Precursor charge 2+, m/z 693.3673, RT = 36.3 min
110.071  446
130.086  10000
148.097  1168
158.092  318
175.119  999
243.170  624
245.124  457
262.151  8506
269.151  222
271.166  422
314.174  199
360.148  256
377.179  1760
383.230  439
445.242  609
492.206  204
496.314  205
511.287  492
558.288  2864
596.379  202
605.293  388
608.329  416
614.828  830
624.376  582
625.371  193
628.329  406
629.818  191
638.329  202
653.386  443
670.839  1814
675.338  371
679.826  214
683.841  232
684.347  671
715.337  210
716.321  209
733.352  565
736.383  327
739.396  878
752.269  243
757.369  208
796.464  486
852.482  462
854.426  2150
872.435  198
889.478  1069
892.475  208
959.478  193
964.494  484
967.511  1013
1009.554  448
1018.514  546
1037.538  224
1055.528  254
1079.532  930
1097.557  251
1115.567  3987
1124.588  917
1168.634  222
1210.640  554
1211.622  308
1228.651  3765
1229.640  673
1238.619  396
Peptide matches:
1. (me2)-ELPEK(me2)QIDDSR [90%]
Molecular formula: C59H100N16O22 | Monoisotopic mass: 1384.7198 Da | Bond coverage: 10 of 10
Labelled peaks:
130.086  a1
262.151  y2
1115.567  y9
1228.651  y10
558.288  y9++
377.179  y3
889.478  y7
175.119  y1
1124.588  b9
739.396  int. PEK(me2)QID
614.828  y10++
243.170  a2
445.242  y7++
624.376  int. PEK(me2)QI
733.352  y6
1210.640  y10-H2O
1018.514  y8
511.287  int. PEK(me2)Q
245.124  y2-NH3
1009.554  b8
653.386  b5
383.230  int. PEK(me2)
271.166  b2
605.293  y5
158.092  y1-NH3
1211.622  b10
360.148  y3-NH3
1097.557  y9-H2O
715.337  y6-H2O
716.321  y6-NH3
496.314  int. LPEK(me2)
492.206  y4
872.435  y7-NH3

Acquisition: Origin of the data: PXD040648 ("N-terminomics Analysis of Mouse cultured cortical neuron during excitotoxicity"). The sample comes from Mus musculus. Experimental condition: strain: C57BL/6; material: primary cortical neurons (embryonic, 7 days in vitro); medium: neurobasal medium with B27; extract: N-terminal peptide enrichment (TAILS); fraction: fraction 1. Proteins were subjected to digestion with trypsin. Recorded with HCD fragmentation (instrument: LTQ Orbitrap).